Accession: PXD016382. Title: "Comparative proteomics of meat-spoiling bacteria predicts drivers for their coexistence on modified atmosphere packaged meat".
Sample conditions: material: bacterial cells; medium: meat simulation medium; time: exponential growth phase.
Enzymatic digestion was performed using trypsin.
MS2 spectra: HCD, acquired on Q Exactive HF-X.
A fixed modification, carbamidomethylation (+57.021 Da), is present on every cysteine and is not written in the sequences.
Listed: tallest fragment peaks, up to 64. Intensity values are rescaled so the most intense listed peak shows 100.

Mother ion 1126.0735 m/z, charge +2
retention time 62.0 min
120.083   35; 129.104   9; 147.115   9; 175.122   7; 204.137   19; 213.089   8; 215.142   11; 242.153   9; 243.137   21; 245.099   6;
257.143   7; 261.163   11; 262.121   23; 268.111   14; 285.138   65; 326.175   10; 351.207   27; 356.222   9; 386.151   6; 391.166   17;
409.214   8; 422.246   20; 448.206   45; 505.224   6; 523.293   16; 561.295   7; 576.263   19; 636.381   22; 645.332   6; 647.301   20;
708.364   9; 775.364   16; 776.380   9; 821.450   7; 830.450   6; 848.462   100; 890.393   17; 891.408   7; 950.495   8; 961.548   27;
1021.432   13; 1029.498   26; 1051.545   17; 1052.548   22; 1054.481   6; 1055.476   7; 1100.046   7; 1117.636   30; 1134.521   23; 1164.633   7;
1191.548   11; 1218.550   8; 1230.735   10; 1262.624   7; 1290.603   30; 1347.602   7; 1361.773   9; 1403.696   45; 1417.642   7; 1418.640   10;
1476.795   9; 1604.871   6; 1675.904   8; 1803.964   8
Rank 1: FHYGAAQDMLGVIPDLTAFGK, 90%
Monoisotopic mass: 2250.1143 Da
Mass error: +8.0 ppm
Matched intensity: 72%
Bond coverage: 19 of 20
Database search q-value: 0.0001
Source protein: Glutamate-1-semialdehyde 2,1-aminomutase (hemL, A0AAW9JTK6)
Protein's organism: Carnobacterium maltaromaticum
Peak annotations:
120.083	imm(F)
129.104	y1-H2O
147.115	y1
204.137	y2
213.089	internal-PD
215.142	internal-LT
257.143	a2
285.138	b2
326.175	internal-IPD
351.207	y3
422.246	y4
448.206	b3
505.224	b4
523.293	y5
576.263	b5
636.381	y6
645.332	internal-PDLTAF
647.301	b6
775.364	b7
830.450	y8-H2O
848.462	y8
890.393	b8
961.548	y9
1021.432	b9
1052.548	y20²⁺
1117.636	y11
1134.521	b10
1191.548	b11
1230.735	y12
1290.603	b12
1361.773	y13
1403.696	b13
1476.795	y14
1604.871	y15
1675.904	y16
1803.964	y18